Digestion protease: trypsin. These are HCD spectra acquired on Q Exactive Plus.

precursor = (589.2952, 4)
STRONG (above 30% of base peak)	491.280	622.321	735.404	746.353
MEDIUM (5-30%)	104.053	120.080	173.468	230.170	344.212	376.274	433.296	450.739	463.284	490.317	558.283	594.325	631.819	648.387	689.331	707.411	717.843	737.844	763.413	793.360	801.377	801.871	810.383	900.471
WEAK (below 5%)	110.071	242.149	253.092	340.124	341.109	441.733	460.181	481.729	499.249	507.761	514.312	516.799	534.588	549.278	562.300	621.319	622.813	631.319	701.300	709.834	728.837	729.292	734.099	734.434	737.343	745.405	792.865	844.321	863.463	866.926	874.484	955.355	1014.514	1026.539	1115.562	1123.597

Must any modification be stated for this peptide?
Yes, record a TMT 6/10/11-plex tag on the N-terminus and a TMT 6/10/11-plex tag on K18.

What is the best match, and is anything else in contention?
[+229.1629]-NFMIQGGDFTNHDGTGGK[+229.1629]
Est. probability: 0.99
Other candidates: none

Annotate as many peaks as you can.
104.053	imm. M
110.071	imm. H
120.080	imm. F
230.170	intact tag
242.149	int. IQ
253.092	int. HD
344.212	b1
376.274	y1
433.296	y2
441.733	y7-18^2+
450.739	y7^2+
463.284	a2
490.317	y3
491.280	b2
499.249	y8-17^2+
507.761	y8^2+
549.278	y9-18^2+
558.283	y9^2+
594.325	a3
622.321	b3
622.813	y10-18^2+
631.819	y10^2+
648.387	y5
689.331	y11^2+
707.411	a4
717.843	y12^2+
735.404	b4
737.343	y13-18^2+
737.844	y13-17^2+
745.405	y6-18
746.353	y13^2+
763.413	y6
801.377	y14-18^2+
801.871	y14-17^2+
810.383	y14^2+
863.463	b5
866.926	y15^2+
900.471	y7
1014.514	y8
1115.562	y9

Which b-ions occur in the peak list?
b1, b2, b3, b4 and b5.

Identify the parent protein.
Peptidyl-prolyl cis-trans isomerase (CTHT_0027920, G0S7F1, Chaetomium thermophilum), residues 90 to 107.

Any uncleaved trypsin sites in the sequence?
None were missed.

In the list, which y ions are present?
y1, y2, y3, y5, y6, y7, y8, y9, y10, y11, y12, y13, y14 and y15.